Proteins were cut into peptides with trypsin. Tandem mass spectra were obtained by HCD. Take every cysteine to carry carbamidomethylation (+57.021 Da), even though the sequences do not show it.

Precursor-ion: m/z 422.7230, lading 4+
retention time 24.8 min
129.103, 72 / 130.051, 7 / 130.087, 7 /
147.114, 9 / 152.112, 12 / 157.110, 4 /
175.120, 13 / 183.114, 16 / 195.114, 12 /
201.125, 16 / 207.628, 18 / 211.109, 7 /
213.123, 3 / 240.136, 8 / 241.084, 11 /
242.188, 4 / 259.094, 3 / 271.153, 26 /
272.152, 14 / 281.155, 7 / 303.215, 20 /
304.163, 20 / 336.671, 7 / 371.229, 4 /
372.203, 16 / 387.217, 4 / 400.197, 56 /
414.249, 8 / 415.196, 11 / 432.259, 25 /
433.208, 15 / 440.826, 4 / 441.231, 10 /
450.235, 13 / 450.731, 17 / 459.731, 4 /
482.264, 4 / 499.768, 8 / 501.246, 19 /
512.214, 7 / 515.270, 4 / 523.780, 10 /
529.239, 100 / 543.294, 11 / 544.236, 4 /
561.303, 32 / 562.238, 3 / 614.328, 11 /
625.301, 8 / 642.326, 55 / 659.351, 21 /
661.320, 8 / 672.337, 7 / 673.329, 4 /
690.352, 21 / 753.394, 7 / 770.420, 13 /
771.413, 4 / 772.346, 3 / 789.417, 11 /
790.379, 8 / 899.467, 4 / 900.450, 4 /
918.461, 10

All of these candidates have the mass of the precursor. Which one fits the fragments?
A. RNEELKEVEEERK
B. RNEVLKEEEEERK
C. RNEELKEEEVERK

(A)
Matched b and y fragment ions: 20 for A, 10 for B and 16 for C.

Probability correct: 99%
Peak labels:
y1-H2O 129.10
y1-NH3 130.09
y1 147.11
y2++ 152.11
y3-H2O++ 207.63
int(EE-H2O) 241.08
int(LK) 242.19
int(EE) 259.09
b2 271.15
y4-H2O++ 272.15
y4++ 281.16
y2 303.22
y5-H2O++ 336.67
int(ELK) 371.23
a3 372.20
y9+++ 387.22
b3 400.20
y3-H2O 414.25
int(EER) 415.20
y3 432.26
b7-H2O++ 441.23
b7++ 450.24
y7-H2O++ 450.73
y7++ 459.73
b8++ 499.77
a4 501.25
b4-NH3 512.21
y8-NH3++ 515.27
y8++ 523.78
b4 529.24
y4-H2O 543.29
int(EEER) 544.24
y4 561.30
a5 614.33
b5-NH3 625.30
b5 642.33
y5-H2O 672.34
y5-NH3 673.33
y5 690.35
b6-NH3 753.39
b6 770.42
y6-H2O 771.41
y6 789.42
b7 899.47
y7-H2O 900.45
y7 918.46